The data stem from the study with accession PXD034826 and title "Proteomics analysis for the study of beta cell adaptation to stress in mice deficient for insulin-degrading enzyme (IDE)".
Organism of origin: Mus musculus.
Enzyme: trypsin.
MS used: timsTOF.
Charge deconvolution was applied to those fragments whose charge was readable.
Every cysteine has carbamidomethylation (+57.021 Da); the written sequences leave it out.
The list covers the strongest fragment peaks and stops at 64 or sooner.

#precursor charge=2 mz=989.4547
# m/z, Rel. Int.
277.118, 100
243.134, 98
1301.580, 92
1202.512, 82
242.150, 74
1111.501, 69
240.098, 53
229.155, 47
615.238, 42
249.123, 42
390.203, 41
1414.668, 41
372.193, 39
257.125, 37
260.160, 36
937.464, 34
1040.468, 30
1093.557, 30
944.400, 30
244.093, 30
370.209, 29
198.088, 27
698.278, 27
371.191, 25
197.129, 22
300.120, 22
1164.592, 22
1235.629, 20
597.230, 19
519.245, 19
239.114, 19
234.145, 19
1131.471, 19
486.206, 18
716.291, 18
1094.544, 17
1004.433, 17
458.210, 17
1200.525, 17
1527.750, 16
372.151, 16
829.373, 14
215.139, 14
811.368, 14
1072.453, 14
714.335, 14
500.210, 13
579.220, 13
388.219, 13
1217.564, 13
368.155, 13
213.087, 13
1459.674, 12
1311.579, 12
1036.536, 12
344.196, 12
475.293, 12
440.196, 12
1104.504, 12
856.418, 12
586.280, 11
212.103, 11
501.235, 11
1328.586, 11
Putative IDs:
1) EFLEPDSWETLDQQQL, probability 90%
PTMs: none | Calculated mass: 1976.9004 Da | Matched intensity: 38% | Cleavages seen: 6 of 15 | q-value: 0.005 | Organism: Mus musculus
Annotated peaks:
b2 277.12
y2-NH3 243.13
y2-H2O 242.15
internal-PDSWE 615.24
a2 249.12
b3 390.20
b3-H2O 372.19
y2 260.16
y3-H2O 370.21
y3-NH3 371.19
internal-PDS 300.12
b4 519.25
internal-PDSWET 716.29
b8 1004.43
internal-DQQ 372.15
internal-DQQQ 500.21
y3 388.22
y12 1459.67
b4-H2O 501.24